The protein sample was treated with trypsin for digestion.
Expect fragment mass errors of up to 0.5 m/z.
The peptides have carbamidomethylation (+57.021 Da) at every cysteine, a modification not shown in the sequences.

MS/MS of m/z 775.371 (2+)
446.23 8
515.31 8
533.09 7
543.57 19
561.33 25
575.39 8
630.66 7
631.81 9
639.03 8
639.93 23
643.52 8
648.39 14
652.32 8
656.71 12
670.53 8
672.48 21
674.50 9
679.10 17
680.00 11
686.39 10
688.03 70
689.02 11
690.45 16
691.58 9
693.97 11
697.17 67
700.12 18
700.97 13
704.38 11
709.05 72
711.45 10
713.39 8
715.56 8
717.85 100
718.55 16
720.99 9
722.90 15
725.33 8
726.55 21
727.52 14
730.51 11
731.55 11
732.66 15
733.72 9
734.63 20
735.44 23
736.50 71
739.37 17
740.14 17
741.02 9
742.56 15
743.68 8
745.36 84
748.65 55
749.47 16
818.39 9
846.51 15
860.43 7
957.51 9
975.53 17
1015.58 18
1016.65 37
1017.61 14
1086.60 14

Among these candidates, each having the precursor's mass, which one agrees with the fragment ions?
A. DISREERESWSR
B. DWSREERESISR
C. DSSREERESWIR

C
b and y ions that find a matching peak: 4 for A, 3 for B and 13 for C.

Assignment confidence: 99%
Marked peaks: 446.23 = b4 | 561.33 = y4 | 575.39 = b5 | 674.50 = y10 2+ | 686.39 = b6-H2O | 690.45 = y5 | 691.58 = y5 13C | 704.38 = b6 | 717.85 = y11 2+ | 846.51 = y6 | 860.43 = b7 | 975.53 = y7 | 1086.60 = y8-H2O